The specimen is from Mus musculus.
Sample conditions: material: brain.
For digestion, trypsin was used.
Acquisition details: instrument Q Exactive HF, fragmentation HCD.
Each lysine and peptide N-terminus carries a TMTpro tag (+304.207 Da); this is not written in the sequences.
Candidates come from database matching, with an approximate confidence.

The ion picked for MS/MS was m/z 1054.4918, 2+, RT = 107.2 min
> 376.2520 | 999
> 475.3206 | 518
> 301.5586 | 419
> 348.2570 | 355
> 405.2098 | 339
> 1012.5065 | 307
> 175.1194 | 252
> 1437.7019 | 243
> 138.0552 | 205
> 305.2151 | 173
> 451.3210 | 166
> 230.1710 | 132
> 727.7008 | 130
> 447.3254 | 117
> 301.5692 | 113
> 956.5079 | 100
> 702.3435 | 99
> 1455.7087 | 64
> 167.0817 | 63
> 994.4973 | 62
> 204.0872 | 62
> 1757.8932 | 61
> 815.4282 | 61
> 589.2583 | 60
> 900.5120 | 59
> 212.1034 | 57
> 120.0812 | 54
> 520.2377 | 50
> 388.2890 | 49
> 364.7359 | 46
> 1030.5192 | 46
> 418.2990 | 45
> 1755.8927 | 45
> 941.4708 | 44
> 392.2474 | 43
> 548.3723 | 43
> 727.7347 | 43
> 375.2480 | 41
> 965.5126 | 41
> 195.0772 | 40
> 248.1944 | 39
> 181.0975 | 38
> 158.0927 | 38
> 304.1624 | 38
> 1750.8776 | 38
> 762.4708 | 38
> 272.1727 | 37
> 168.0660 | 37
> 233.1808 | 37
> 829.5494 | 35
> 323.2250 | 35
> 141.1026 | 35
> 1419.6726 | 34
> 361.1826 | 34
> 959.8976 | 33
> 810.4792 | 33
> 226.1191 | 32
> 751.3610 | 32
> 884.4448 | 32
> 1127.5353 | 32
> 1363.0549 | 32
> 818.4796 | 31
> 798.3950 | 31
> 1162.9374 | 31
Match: AVPNVDAGS(ph)IIS(ph)DTER (0.99)
Formula: C76[13C]7H141N21[15N]2O36P2 | Precursor error: +6.2 ppm | Intensity explained: 48% | From protein: Neurobeachin (Nbea, Q9EPN1) | Organism: Mus musculus | Order not shown by the fragments: P3-D6, A7-S12
Peak labels:
376.25 → b1
475.32 → b2
348.26 → a1
405.21 → y3
175.12 → y1
305.22 → cleaved tag
447.33 → a2
702.34 → y6-H3PO4
815.43 → y7-H3PO4
589.26 → y5-H3PO4
900.51 → b6
212.10 → int(PN)
520.24 → y4
158.09 → y1-NH3
304.16 → y2